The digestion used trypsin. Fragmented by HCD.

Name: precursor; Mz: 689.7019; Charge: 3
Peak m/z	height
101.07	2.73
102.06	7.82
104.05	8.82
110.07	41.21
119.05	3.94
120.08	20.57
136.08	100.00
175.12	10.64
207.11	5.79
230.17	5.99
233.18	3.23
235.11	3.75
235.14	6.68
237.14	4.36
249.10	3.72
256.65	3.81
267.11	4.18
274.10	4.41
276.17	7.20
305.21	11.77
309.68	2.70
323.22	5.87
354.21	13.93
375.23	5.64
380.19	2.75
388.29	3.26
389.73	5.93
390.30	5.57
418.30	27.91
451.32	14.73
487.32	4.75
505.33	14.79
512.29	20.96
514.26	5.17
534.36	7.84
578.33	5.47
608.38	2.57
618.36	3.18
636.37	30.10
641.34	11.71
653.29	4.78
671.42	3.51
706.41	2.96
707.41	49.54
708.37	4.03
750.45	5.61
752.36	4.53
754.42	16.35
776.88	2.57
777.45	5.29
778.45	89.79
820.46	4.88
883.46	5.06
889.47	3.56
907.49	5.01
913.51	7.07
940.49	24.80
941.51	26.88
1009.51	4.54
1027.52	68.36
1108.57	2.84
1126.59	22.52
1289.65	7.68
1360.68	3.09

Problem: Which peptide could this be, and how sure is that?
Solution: [TMTpro]-ISMAAYVSGELEHVTR - 0.99

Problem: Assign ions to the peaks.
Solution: 175.12: y_1, 276.17: y_2, 375.23: y_3, 512.29: y_4, 256.65: y_4(2+), 641.34: y_5, 754.42: y_6, 883.46: y_7, 940.49: y_8, 1027.52: y_9, 514.26: y_9(2+), 1126.59: y_10, 1289.65: y_11, 1360.68: y_12, 418.30: b_1, 505.33: b_2, 636.37: b_3, 707.41: b_4, 778.45: b_5, 941.51: b_6, 1009.51: y_9-H2O, 1108.57: y_10-H2O, 487.32: b_2-H2O, 618.36: b_3-H2O, 390.30: a_1, 608.38: a_3, 750.45: a_5, 913.51: a_6, 207.11: int(AY-CO), 235.11: int(AY), 237.14: int(HV), 249.10: int(EH-H2O), 267.11: int(EH), 274.10: int(SGE), 380.19: int(LEH), 102.06: immonium E, 104.05: immonium M, 110.07: immonium H, 136.08: immonium Y, 305.21: intact tag

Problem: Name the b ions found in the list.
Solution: b1, b2, b3, b4, b5 and b6.

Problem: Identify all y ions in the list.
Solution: y1, y2, y3, y4, y5, y6, y7, y8, y9, y10, y11 and y12.

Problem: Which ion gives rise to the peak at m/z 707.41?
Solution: The ion observed at m/z 707.41 is b_4. It represents the first 4 residues (ISMA), charge 1+.